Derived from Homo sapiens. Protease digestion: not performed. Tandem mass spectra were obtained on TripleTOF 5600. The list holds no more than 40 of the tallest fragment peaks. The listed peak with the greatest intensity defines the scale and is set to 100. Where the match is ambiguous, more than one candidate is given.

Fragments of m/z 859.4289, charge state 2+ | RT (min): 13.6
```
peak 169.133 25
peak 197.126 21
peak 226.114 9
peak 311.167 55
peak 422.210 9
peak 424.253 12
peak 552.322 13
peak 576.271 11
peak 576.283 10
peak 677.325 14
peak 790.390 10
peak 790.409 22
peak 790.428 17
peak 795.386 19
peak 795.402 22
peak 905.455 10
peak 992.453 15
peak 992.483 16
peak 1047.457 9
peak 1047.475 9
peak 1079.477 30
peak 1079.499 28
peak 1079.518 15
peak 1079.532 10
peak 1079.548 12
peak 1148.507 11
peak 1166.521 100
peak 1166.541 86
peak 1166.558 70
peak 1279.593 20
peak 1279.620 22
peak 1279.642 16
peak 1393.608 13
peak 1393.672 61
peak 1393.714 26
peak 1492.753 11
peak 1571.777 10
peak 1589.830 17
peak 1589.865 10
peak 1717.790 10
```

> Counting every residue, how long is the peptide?
Length: 17 residues.

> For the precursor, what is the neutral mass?
Neutral mass = 2 × (m/z − 1.00728) = 1716.843 Da.

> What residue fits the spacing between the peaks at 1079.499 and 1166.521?
A gap of 87.022 fits serine (S), residue mass 87.032.

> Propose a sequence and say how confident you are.
1. GAPVNISSSDLTGRQDT, almost certain

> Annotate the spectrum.
  169.13 PV-CO internal
  197.13 PV internal
  226.11 b(3)
  422.21 b(5)-NH3
  424.25 PVNI internal
  552.32 b(6)
  576.27 y(5)
  677.33 y(6)
  790.41 y(7)
  795.39 y(15)++
  795.40 b(9)-H2O
  905.46 y(8)
  992.45 y(9)
  1079.50 y(10)
  1148.51 y(11)-H2O
  1166.52 y(11)
  1279.62 y(12)
  1393.67 y(13)
  1492.75 y(14)
  1571.78 y(15)-H2O
  1589.83 y(15)

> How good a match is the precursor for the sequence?
The calculated m/z is 859.4212, so the error is +9.0 ppm.

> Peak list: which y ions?
y5, y6, y7, y8, y9, y10, y11, y12, y13, y14 and y15.

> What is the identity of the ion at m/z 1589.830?
You are looking at y(15) at m/z 1589.830, which corresponds to the last 15 residues (PVNISSSDLTGRQDT), charge 1+.